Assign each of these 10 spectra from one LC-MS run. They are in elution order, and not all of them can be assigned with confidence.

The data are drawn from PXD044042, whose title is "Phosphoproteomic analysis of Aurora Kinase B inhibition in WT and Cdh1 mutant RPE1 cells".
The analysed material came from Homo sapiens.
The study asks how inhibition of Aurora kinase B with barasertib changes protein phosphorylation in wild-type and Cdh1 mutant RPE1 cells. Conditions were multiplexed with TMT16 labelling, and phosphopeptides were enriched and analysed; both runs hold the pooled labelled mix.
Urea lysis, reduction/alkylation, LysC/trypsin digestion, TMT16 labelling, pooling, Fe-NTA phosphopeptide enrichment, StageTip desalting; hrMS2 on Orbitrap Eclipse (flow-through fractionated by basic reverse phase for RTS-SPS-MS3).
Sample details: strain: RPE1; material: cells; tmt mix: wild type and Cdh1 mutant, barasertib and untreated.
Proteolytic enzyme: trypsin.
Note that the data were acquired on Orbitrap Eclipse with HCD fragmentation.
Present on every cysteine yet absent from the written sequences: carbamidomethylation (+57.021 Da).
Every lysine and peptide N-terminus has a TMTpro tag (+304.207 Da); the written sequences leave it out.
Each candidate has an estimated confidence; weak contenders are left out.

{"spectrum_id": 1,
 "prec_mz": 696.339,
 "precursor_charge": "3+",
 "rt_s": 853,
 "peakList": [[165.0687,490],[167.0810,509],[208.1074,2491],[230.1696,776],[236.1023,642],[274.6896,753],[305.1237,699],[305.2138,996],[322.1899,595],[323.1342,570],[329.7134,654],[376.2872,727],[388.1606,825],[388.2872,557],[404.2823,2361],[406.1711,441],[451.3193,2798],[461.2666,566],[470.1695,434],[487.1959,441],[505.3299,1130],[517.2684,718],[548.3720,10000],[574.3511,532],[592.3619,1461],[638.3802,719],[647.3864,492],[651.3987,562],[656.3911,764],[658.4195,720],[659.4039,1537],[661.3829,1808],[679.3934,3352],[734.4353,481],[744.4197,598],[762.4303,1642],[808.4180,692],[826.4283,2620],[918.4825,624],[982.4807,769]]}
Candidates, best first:
* VTSSM(+15.99)SS(+79.97)PSM(+15.99)QPK, moderate, 80%
* VTSSM(+15.99)S(+79.97)SPSM(+15.99)QPK, very low, 10%
* VTSSM(+15.99)SSPS(+79.97)M(+15.99)QPK, very low, 10%
Localization is not certain.
Protein's organism: Homo sapiens
Precursor neutral mass: 2085.995 Da
What each peak is (first sequence): 548.37 is y2; 679.39 is b4; 451.32 is y1; 826.43 is b5; 404.28 is b1; 661.38 is b4-H2O; 762.43 is b5-CH4SO; 659.40 is y3-NH3; 592.36 is b3; 505.33 is b2; 305.21 is tag ion; 982.48 is b7-H3PO4; 274.69 is y2++; 376.29 is a1; 658.42 is y3-H2O; 808.42 is b5-H2O; 651.40 is a4; 574.35 is b3-H2O

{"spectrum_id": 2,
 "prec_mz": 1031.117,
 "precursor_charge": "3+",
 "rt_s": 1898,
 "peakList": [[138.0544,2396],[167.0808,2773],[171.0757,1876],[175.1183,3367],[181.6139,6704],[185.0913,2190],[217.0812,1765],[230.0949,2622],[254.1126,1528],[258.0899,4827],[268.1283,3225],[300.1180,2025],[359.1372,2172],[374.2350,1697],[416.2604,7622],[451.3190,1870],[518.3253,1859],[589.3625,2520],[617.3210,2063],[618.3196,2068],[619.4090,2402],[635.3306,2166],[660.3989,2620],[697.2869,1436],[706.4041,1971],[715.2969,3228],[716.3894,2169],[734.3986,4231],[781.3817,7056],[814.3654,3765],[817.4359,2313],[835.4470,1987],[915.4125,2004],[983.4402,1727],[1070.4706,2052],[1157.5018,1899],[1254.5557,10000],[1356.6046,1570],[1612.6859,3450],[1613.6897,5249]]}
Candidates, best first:
* S(+79.97)SSSVTTSETQPCTPSSSDYSDLQR, low, 60%
* SSS(+79.97)SVTTSETQPCTPSSSDYSDLQR, very low, 20%
* SS(+79.97)SSVTTSETQPCTPSSSDYSDLQR, very low, 20%
Localization is not certain.
Protein's organism: Homo sapiens
Precursor neutral mass: 3090.329 Da
What each peak is (first sequence): 1254.56 is y11; 416.26 is y3; 781.38 is y6; 1613.69 is y14 iso1; 258.09 is PC internal; 734.40 is b5-H3PO4; 814.37 is b5-H2O; 1612.69 is y14; 175.12 is y1; 715.30 is b4-H2O; 167.08 is PS-H2O internal; 230.09 is PC-CO internal; 185.09 is PS internal; 359.14 is PCT internal; 635.33 is b4-H3PO4; 618.32 is y5; 1070.47 is y9; 915.41 is b6-H2O; 835.45 is b6-H3PO4; 1157.50 is y10; 217.08 is SE internal; 983.44 is y8

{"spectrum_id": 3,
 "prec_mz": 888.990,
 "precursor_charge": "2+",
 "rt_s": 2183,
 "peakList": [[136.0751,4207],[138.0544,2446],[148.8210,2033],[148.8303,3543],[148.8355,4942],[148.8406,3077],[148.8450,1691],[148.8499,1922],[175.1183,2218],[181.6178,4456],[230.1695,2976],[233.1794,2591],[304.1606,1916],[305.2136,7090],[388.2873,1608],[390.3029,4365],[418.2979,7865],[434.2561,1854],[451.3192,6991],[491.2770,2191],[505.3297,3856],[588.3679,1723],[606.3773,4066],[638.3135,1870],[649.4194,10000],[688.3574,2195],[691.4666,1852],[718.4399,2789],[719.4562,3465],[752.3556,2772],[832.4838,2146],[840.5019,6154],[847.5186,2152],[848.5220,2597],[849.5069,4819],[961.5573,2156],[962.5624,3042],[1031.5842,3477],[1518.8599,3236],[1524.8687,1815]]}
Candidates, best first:
* LSTIQNS(+79.97)PTK, very high, 99%
Protein's organism: Homo sapiens
Precursor neutral mass: 1775.965 Da
Order not shown by the fragments: P8-T9
What each peak is: 649.42 is y3; 418.30 is b1; 305.21 is tag ion; 451.32 is y1; 390.30 is a1; 606.38 is b3; 505.33 is b2; 719.46 is b4; 718.44 is y4-H3PO4; 961.56 is b6; 847.52 is b5; 832.48 is y5-H3PO4; 691.47 is a4; 588.37 is b3-H2O

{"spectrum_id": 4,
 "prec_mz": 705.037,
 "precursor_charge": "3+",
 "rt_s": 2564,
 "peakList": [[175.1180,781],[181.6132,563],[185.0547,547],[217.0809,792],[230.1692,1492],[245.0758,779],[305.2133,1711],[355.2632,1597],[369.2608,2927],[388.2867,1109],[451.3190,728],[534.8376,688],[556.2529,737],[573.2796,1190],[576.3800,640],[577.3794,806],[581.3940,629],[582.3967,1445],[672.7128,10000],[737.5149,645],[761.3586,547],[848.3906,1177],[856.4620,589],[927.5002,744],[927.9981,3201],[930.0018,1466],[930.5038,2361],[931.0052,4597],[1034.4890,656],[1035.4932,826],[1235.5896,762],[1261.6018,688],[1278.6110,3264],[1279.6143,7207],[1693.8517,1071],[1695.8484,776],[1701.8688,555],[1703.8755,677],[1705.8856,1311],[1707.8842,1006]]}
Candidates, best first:
* KPFSVSST(+79.97)PTMSR, very low, 30%
* KPFSVSSTPTMS(+79.97)R, very low, 25%
* KPFSVSSTPT(+79.97)MSR, very low, 20%
* KPFSVSS(+79.97)TPTMSR, very low, 15%
Localization is not certain.
Protein's organism: Homo sapiens
Precursor neutral mass: 2112.089 Da
What each peak is (first sequence): 1278.61 is y12-H3PO4; 369.26 is b1++; 305.21 is tag ion; 573.28 is y5-H2O; 848.39 is y8-H3PO4; 1035.49 is y10-H3PO4 iso1; 175.12 is y1; 534.84 is b4++; 1703.88 is b10-NH3; 1034.49 is y10-H3PO4; 737.51 is b1; 761.36 is y7-H3PO4

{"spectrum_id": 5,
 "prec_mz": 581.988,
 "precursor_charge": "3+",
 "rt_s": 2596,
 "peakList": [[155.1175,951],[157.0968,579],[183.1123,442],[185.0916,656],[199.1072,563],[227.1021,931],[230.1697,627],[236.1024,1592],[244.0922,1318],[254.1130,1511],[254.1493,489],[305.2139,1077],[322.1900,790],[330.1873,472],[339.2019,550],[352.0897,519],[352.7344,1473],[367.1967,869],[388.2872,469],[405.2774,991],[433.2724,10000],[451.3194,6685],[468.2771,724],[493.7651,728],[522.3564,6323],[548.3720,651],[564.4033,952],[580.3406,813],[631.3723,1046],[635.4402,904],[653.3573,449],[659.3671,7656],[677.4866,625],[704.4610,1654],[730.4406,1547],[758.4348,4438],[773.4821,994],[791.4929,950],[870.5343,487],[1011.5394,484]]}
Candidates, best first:
* QPEVPSS(+79.97)LAK, high, 90%
* QPEVPS(+79.97)SLAK, very low, 10%
Localization is not certain.
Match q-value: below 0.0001
Protein's organism: Homo sapiens
Precursor neutral mass: 1742.942 Da
Order not shown by the fragments: P2-E3, P5-S7
What each peak is (first sequence): 433.27 is b1; 659.37 is b3; 451.32 is y1; 522.36 is y2; 758.43 is b4; 704.46 is y4-H3PO4; 730.44 is a4; 352.73 is y4-H3PO4++; 305.21 is tag ion; 631.37 is a3; 405.28 is a1; 791.49 is y5-H3PO4; 227.10 is PE internal; 635.44 is y3; 493.77 is y6++; 185.09 is PS internal; 157.10 is PS-CO internal; 199.11 is PE-CO internal; 352.09 is PSS(+79.97) internal; 1011.54 is b7-H3PO4

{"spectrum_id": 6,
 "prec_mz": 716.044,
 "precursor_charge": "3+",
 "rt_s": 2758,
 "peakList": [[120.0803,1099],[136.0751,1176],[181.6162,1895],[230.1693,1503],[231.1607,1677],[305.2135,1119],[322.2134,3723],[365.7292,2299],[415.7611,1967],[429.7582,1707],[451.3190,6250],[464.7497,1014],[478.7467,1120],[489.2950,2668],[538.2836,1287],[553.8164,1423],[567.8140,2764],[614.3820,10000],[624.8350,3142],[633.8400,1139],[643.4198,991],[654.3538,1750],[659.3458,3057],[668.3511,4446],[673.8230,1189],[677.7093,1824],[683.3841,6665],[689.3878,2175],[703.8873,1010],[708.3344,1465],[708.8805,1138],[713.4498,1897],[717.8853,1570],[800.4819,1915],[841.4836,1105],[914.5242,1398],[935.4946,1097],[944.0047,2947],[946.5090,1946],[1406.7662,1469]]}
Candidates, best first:
* RLS(+79.97)SQFENSVYK, high, 95%
Protein's organism: Homo sapiens
Precursor neutral mass: 2145.110 Da
Order not shown by the fragments: L2-Q5, F6-E7
What each peak is: 614.38 is y2; 683.38 is prec-H3PO4+++; 451.32 is y1; 668.35 is b9-H3PO4++; 322.21 is b3-H3PO4++; 624.84 is b8-H3PO4++; 567.81 is b7-H3PO4++; 365.73 is b4-H3PO4++; 800.48 is y4; 713.45 is y3; 429.76 is b5-H3PO4++; 231.16 is b1++; 717.89 is b10-H3PO4++; 708.33 is b9-H2O++; 914.52 is y5; 673.82 is b8++; 136.08 is imm(Y); 478.75 is b5++; 305.21 is tag ion; 120.08 is imm(F); 643.42 is b3-H3PO4

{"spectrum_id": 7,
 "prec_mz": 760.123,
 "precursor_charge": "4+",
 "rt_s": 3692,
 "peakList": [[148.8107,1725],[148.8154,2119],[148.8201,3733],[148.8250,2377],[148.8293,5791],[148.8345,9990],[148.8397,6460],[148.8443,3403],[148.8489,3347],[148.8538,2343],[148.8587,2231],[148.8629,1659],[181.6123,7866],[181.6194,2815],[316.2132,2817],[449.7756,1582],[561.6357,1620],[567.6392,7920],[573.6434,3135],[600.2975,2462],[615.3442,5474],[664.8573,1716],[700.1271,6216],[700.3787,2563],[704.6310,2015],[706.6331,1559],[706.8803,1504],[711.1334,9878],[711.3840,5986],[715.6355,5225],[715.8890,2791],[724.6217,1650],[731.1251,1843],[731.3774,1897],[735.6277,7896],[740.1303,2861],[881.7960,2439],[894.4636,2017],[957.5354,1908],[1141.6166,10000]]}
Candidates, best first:
* VARPTS(+79.97)SEVDRFS(+79.97)PSGSVVPLTER, low, 55%
* VARPT(+79.97)SSEVDRFS(+79.97)PSGSVVPLTER, very low, 20%
* VARPTSS(+79.97)EVDRFS(+79.97)PSGSVVPLTER, very low, 10%
Localization is not certain.
Protein's organism: Homo sapiens
Precursor neutral mass: 3036.463 Da
What each peak is (first sequence): 1141.62 is y11; 735.63 is prec-H3PO4++++; 615.34 is y5; 316.21 is b3++; 957.54 is y9; 664.86 is b10-H3PO4++; 449.78 is b6-H3PO4++

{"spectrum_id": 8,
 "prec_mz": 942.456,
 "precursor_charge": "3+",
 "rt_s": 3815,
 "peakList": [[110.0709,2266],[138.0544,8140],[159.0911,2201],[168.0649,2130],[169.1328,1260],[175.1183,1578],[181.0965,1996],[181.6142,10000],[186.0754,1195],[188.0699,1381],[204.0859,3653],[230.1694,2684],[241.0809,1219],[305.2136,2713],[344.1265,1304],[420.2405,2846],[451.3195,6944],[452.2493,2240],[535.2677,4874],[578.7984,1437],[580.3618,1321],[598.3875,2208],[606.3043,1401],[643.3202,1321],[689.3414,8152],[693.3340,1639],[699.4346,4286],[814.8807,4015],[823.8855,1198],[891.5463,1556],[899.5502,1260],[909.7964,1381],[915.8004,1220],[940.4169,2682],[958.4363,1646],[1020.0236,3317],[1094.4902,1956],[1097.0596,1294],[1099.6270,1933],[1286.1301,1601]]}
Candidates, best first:
* DDAT(+79.97)PVRDEPMDAESITFK, very high, 99%
Protein's organism: Homo sapiens
Precursor neutral mass: 2824.346 Da
Order not shown by the fragments: P5-D12, A13-E14, S15-I16
What each peak is: 689.34 is b4-H3PO4; 451.32 is y1; 535.27 is b2; 699.43 is y3; 814.88 is b12-H3PO4++; 1020.02 is y15++; 420.24 is b1; 305.21 is tag ion; 598.39 is y2; 1099.63 is y7; 958.44 is b15-H3PO4++; 578.80 is b8-H3PO4++; 606.30 is b3; 909.80 is prec-H3PO4+++; 643.32 is b9-H3PO4++; 344.13 is PMD internal; 1097.06 is y17-H3PO4++; 899.55 is y5

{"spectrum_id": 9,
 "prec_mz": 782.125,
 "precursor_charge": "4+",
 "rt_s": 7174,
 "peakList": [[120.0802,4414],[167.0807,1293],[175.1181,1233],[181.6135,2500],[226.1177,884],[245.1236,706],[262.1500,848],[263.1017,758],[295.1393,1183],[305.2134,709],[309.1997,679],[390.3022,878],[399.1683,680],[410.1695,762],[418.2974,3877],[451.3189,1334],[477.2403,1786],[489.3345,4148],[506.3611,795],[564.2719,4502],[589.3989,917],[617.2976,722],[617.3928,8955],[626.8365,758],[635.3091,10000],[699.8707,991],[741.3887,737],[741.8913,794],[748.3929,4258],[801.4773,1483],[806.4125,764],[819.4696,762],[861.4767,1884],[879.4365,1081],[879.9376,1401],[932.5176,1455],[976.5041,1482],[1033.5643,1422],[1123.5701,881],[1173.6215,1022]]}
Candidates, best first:
* IAQPSMTAS(+79.97)PQTEEFFDLIASSQSR, high, 95%
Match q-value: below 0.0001
Protein's organism: Homo sapiens
Precursor neutral mass: 3124.471 Da
Order not shown by the fragments: P4-S5, A8-F15, S22-Q23
What each peak is: 635.31 is y6; 617.39 is b3; 564.27 is y5; 120.08 is imm(F); 748.39 is y7; 489.33 is b2; 418.30 is b1; 861.48 is y8; 477.24 is y4; 801.48 is b5; 976.50 is y9; 932.52 is b6; 1033.56 is b7; 175.12 is y1; 1173.62 is b9-H3PO4; 589.40 is a3; 226.12 is QP internal; 1123.57 is y10; 390.30 is a1; 262.15 is y2; 410.17 is FFD internal; 263.10 is FD internal; 617.30 is y6-H2O; 305.21 is tag ion; 245.12 is y2-NH3

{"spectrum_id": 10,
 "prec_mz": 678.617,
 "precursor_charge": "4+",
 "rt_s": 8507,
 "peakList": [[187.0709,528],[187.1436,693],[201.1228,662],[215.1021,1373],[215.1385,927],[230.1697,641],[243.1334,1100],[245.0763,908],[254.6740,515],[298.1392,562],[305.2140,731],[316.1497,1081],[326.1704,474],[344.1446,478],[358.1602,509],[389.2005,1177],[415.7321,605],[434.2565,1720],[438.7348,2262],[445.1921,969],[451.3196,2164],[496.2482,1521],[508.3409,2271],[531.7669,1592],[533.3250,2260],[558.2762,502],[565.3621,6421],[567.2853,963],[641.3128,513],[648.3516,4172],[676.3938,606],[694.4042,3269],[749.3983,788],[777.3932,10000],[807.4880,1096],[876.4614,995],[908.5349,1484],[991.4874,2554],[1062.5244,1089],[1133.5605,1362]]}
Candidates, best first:
* EVDEVDAALSDLEITLEGGK, very high, 99%
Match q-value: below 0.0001
Protein's organism: Homo sapiens
Precursor neutral mass: 2710.439 Da
Order not shown by the fragments: L9-I14
What each peak is: 777.39 is b4; 565.36 is y3; 648.35 is b3; 694.40 is y4; 991.49 is b6; 508.34 is y2; 533.33 is b2; 451.32 is y1; 434.26 is b1; 908.53 is y6; 215.10 is VD internal; 1133.56 is b8; 243.13 is LE internal; 807.49 is y5; 1062.52 is b7; 316.15 is LSD internal; 876.46 is b5; 445.19 is SDLE internal; 215.14 is IT internal; 245.08 is DE internal; 749.40 is a4; 305.21 is tag ion; 187.14 is IT-CO internal; 201.12 is LS internal; 676.39 is y4-H2O; 298.14 is LSD-H2O internal; 187.07 is DA internal; 254.67 is y2++; 358.16 is DLE internal; 344.14 is VDE internal